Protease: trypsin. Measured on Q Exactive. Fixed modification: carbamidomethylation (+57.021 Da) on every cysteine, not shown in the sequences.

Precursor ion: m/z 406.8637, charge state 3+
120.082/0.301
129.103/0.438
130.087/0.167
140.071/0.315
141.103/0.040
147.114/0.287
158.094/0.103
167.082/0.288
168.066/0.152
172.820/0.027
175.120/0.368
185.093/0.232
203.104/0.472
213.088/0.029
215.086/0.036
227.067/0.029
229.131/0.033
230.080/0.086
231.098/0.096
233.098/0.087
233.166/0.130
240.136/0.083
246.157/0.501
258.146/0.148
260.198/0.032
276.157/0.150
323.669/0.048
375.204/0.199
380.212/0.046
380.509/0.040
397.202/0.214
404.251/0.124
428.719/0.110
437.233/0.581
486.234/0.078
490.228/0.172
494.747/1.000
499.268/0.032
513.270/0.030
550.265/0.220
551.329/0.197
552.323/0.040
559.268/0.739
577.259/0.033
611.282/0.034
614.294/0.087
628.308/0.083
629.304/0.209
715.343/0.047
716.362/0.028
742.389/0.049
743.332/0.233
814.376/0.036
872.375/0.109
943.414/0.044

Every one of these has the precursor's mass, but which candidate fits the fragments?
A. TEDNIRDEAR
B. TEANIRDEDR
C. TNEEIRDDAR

Option A. Matched b and y fragment ions: 10 for A, 4 for B and 3 for C.

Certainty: firm
Annotated peaks: 175.120 is y1+ +R, 246.157 is y2+ +A, 375.204 is y3+ +E, 490.228 is y4+ +D, 323.669 is y5++ +R, 380.212 is y6++ +I, 437.233 is y7++ +N, 494.747 is y8++ +D, 559.268 is y9++ +E, 231.098 is b2+ +TE, 158.094 is y1-NH3+, 229.131 is y2-NH3+, 629.304 is y5-NH3+, 742.389 is y6-NH3+, 428.719 is y7-NH3++, 486.234 is y8-NH3++, 550.265 is y9-H2O++, 213.088 is b2-H2O+, 203.104 is a2+, 230.080 is DN internal, 499.268 is DNIR internal